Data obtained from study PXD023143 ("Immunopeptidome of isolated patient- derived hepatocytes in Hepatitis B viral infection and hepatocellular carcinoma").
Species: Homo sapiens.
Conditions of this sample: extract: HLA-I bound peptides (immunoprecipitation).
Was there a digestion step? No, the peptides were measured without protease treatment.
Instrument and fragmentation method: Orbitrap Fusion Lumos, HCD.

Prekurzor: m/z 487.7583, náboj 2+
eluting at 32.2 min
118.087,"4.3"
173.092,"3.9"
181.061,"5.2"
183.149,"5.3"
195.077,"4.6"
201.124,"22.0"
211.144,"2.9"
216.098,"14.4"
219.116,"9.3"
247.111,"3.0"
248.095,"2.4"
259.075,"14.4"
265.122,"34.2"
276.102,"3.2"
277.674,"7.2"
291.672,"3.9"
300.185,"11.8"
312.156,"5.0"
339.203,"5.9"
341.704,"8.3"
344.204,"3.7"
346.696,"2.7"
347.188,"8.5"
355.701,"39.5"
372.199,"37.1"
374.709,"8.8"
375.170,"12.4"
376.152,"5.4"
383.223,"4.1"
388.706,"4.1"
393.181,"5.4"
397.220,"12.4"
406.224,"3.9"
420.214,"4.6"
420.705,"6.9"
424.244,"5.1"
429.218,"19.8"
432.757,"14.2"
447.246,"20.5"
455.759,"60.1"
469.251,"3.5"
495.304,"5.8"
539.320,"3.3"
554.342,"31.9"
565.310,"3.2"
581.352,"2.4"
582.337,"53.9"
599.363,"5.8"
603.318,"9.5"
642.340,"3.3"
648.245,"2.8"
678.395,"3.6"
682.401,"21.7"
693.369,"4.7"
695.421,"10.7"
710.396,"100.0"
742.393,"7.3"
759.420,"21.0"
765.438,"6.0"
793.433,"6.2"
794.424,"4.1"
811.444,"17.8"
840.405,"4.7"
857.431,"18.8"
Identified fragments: 118.087 -> y1; 265.122 -> y2; 393.181 -> y3; 603.318 -> y5; 759.420 -> y6; 216.098 -> b2; 372.199 -> b3; 469.251 -> b4; 582.337 -> b5; 291.672 -> b5++; 710.396 -> b6; 355.701 -> b6++; 857.431 -> b7; 429.218 -> b7++; 201.124 -> y2-CH4SO; 247.111 -> y2-H2O; 375.170 -> y3-H2O; 376.152 -> y3-NH3; 539.320 -> y5-CH4SO; 695.421 -> y6-CH4SO; 742.393 -> y6-NH3; 565.310 -> b5-NH3; 693.369 -> b6-NH3; 346.696 -> b6-H2O++; 347.188 -> b6-NH3++; 793.433 -> b7-CH4SO; 840.405 -> b7-NH3; 420.214 -> b7-H2O++; 420.705 -> b7-NH3++; 344.204 -> a3; 554.342 -> a5; 682.401 -> a6; 455.759 -> prec-CH4SO++; 183.149 -> internal-PI-CO; 211.144 -> internal-PI; 276.102 -> internal-QM[Oxidation]; 339.203 -> internal-PIQ; 495.304 -> internal-QRPI
Assignment: SQRPIQM[Oxidation]V (prob. 0.99)
Modified residues: oxidation on M7
Formula: C40H71N13O13S
Calculated mass: 973.5015 Da
Share of listed intensity explained: 76%
Cleavages seen: 6 of 7
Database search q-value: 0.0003
Source protein: EH domain-containing protein 3 (EHD3, Q9NZN3)
Position in protein: 402-409
Measured neutral mass: 973.502 Da